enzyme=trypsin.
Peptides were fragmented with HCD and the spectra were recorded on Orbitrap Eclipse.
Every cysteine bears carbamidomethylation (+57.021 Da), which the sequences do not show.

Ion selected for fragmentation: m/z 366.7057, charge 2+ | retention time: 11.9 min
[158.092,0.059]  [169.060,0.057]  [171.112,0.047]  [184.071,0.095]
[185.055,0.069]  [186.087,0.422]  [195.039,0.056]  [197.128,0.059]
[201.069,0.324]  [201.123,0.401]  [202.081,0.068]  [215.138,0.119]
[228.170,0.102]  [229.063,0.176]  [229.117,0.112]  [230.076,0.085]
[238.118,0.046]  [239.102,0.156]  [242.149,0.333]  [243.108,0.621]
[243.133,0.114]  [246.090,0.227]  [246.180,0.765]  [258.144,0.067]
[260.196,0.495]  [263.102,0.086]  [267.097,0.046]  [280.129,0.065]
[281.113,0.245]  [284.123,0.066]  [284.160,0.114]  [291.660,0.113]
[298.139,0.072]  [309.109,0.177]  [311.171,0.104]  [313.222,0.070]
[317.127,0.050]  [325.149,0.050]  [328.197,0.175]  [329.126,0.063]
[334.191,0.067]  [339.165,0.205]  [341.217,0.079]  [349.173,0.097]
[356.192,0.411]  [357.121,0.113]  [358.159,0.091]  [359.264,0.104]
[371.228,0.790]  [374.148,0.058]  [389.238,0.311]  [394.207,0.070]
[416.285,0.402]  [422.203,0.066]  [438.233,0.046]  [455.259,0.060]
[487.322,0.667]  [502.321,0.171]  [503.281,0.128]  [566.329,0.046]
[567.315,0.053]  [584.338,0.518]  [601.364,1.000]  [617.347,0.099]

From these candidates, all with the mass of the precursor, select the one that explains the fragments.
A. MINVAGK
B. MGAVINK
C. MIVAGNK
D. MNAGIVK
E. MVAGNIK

Select D (MNAGIVK). Compare the matched b and y ions: 1 for A, 1 for B, 1 for C, 8 for D and 2 for E.

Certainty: 99%
Labelled peaks: 601.36 [y(6)], 246.18 [y(2)], 487.32 [y(5)], 243.11 [internal NAG], 584.34 [y(6)-NH3], 356.19 [internal NAGI], 416.29 [y(4)], 242.15 [internal AGI], 246.09 [b(2)], 229.06 [b(2)-NH3], 357.12 [b(4)-NH3], 359.26 [y(3)], 228.17 [y(2)-H2O], 341.22 [internal AGIV], 374.15 [b(4)], 317.13 [b(3)]